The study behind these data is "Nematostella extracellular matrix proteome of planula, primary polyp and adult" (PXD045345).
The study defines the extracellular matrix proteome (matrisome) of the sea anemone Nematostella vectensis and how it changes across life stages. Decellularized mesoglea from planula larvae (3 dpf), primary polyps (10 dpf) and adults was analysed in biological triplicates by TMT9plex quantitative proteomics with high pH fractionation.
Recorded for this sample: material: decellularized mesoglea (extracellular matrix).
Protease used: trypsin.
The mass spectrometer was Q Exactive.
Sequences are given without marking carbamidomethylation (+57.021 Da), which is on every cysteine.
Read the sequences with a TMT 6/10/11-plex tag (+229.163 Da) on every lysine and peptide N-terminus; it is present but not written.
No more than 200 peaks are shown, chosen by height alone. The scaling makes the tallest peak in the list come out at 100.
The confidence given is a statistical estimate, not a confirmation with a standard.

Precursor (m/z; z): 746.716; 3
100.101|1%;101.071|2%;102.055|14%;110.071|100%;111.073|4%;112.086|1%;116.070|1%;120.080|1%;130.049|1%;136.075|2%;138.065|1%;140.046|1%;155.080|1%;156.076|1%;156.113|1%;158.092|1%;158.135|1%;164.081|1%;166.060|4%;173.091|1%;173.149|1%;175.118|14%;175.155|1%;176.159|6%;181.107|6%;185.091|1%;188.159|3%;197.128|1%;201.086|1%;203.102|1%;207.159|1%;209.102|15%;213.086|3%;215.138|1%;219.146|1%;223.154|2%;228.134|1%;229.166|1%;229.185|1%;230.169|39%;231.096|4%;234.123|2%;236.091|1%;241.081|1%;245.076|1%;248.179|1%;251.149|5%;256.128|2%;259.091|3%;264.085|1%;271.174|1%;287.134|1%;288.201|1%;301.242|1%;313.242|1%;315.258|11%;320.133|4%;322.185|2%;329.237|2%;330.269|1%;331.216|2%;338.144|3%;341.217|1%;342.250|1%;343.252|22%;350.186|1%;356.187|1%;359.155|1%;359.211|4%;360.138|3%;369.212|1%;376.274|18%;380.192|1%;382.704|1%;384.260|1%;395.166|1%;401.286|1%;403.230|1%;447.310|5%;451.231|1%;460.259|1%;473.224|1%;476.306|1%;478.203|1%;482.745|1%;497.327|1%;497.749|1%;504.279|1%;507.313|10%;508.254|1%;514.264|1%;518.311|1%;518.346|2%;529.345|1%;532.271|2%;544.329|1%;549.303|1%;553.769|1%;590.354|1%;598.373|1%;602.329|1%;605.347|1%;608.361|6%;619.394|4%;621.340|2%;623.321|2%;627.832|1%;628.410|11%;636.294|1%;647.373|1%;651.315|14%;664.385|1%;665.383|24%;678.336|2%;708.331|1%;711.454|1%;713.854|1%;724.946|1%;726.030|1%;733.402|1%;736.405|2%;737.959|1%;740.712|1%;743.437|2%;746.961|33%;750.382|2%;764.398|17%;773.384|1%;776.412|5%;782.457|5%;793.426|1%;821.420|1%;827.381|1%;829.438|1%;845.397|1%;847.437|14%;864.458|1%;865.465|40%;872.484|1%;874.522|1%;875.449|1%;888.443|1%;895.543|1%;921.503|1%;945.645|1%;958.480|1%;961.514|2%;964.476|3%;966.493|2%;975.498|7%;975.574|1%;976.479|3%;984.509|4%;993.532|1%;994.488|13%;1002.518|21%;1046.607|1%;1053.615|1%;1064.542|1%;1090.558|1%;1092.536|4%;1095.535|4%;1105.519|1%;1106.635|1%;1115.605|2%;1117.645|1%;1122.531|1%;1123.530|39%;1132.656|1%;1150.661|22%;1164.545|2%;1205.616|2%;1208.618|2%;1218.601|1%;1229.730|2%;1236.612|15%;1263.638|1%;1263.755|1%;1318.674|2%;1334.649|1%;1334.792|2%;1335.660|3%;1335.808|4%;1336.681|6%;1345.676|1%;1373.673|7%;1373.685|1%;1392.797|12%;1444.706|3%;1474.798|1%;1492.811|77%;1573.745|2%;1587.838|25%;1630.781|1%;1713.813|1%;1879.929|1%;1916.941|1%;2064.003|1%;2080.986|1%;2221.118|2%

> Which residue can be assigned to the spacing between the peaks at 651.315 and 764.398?
That is a gap of 113.083, so it matches leucine or isoleucine (L/I) (residue mass 113.084).

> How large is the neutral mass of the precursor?
It is 2237.126 Da, since (m/z − 1.00728) × 3 gives that value.

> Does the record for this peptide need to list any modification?
No, none to report.

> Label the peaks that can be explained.
376.274	y1 +K
507.313	y2 +M
608.361	y3 +T
665.383	y4 +G
865.465	y6 +AE
1002.518	y7 +H
1115.605	y8 +I
1373.685	y10 +EE
1879.929	y14
359.211	b1 +E
651.315	b3 +EY
764.398	b4 +I
994.488	b6 +TE
1123.530	b7 +E
1236.612	b8 +I
1373.673	b9 +H
1444.706	b10 +A
1573.745	b11 +E
1630.781	b12 +G
590.354	y3-H2O
647.373	y4-H2O
776.412	y5-H2O
984.509	y7-H2O
549.303	y8-H2O 2+
847.437	b5-H2O
976.479	b6-H2O
1105.519	b7-H2O
1218.601	b8-H2O
678.336	b9-H2O 2+
713.854	b10-H2O 2+
1713.813	b13-H2O
331.216	a1
460.259	a2
623.321	a3
736.405	a4
966.493	a6
1095.535	a7
1208.618	a8
1345.676	a9
740.712	prec-H2O 3+
173.091	internal AE-CO
181.107	internal HA-CO
197.128	internal IT-H2O
201.086	internal AE
203.102	internal TE-CO
209.102	internal HA
213.086	internal TE-H2O
215.138	internal IT
223.154	internal IH-CO
231.096	internal TE
241.081	internal EE-H2O
251.149	internal IH
259.091	internal EE
320.133	internal HAE-H2O
322.185	internal IHA
338.144	internal HAE
359.155	internal AEGT
360.138	internal TEE
380.192	internal EIH
395.166	internal HAEG
451.231	internal EIHA
473.224	internal ITEE
102.055	imm(E)
110.071	imm(H)
136.075	imm(Y)
230.169	intact tag
111.073	imm(H) M+1

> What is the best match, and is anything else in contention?
EEYITEEIHAEGTMK 99%

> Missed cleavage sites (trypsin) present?
No site was missed.

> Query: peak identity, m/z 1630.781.
That peak, m/z 1630.781, is b12: the first 12 residues (EEYITEEIHAEG), charge 1+.

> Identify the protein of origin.
Cytochrome c oxidase polypeptide VIa (NEMVEDRAFT_v1g236477, A7RMA3), residues 26 to 40.

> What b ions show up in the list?
b1, b3, b4, b6, b7, b8, b9, b10, b11 and b12.